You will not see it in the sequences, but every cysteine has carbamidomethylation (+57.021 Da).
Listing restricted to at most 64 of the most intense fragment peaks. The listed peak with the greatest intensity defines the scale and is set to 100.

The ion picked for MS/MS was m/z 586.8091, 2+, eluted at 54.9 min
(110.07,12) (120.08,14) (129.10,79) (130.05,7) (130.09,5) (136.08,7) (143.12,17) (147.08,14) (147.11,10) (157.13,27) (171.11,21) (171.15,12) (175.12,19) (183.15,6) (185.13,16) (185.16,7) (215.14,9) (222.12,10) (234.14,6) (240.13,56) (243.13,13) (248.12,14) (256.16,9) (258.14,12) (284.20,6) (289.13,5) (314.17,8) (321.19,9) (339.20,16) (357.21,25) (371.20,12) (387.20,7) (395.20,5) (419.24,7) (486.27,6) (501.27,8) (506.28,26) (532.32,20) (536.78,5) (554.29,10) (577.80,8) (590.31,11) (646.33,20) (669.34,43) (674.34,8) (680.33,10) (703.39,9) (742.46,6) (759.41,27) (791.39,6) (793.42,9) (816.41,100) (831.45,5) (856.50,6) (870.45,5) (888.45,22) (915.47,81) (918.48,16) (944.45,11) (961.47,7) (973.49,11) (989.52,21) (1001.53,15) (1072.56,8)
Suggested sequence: EKVFYSLMR
Assignment confidence: confident
Elemental formula: C54H85N13O14S | Monoisotopic mass: 1171.6060 Da | Share of listed intensity explained: 41% | Source protein: Epoxide hydrolase 1 (EPHX1, P07099) | Protein positions: 287-295 | Species: Homo sapiens
Matched peaks:
(110.07,12)(unassigned) (120.08,14)(imm. F) (129.10,79)(unassigned) (130.05,7)(unassigned) (130.09,5)(unassigned) (136.08,7)(imm. Y) (143.12,17)(unassigned) (147.08,14)(unassigned) (147.11,10)(unassigned) (157.13,27)(unassigned) (171.11,21)(unassigned) (171.15,12)(unassigned) (175.12,19)(y1) (183.15,6)(unassigned) (185.13,16)(unassigned) (185.16,7)(unassigned) (215.14,9)(unassigned) (222.12,10)(unassigned) (234.14,6)(unassigned) (240.13,56)(b2-H2O) (243.13,13)(unassigned) (248.12,14)(unassigned) (256.16,9)(unassigned) (258.14,12)(b2) (284.20,6)(unassigned) (289.13,5)(y2-NH3) (314.17,8)(unassigned) (321.19,9)(unassigned) (339.20,16)(b3-H2O) (357.21,25)(b3) (371.20,12)(unassigned) (387.20,7)(unassigned) (395.20,5)(unassigned) (419.24,7)(y3) (486.27,6)(b4-H2O) (501.27,8)(unassigned) (506.28,26)(y4) (532.32,20)(unassigned) (536.78,5)(unassigned) (554.29,10)(unassigned) (577.80,8)(p-H2O 2+) (590.31,11)(unassigned) (646.33,20)(unassigned) (669.34,43)(y5) (674.34,8)(unassigned) (680.33,10)(unassigned) (703.39,9)(unassigned) (742.46,6)(unassigned) (759.41,27)(unassigned) (791.39,6)(unassigned) (793.42,9)(unassigned) (816.41,100)(y6) (831.45,5)(unassigned) (856.50,6)(unassigned) (870.45,5)(unassigned) (888.45,22)(unassigned) (915.47,81)(y7) (918.48,16)(unassigned) (944.45,11)(unassigned) (961.47,7)(unassigned) (973.49,11)(unassigned) (989.52,21)(unassigned) (1001.53,15)(unassigned) (1072.56,8)(unassigned)
Likely interfering peptide: ALASQLQDSLK (2+), giving y1 = 147.11, b2 = 185.13, b3 = 256.16, y6 = 703.39, y8 = 918.48, y9 = 989.52

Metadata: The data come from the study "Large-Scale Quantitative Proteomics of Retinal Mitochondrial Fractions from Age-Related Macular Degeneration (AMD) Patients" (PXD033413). The sample was prepared from Homo sapiens. Conditions of this sample: material: retinal pigment epithelium, organelle-enriched fraction; clinical group: no AMD (Minnesota Grading System stage 1). Protease used: trypsin. Instrument: Orbitrap Fusion Lumos.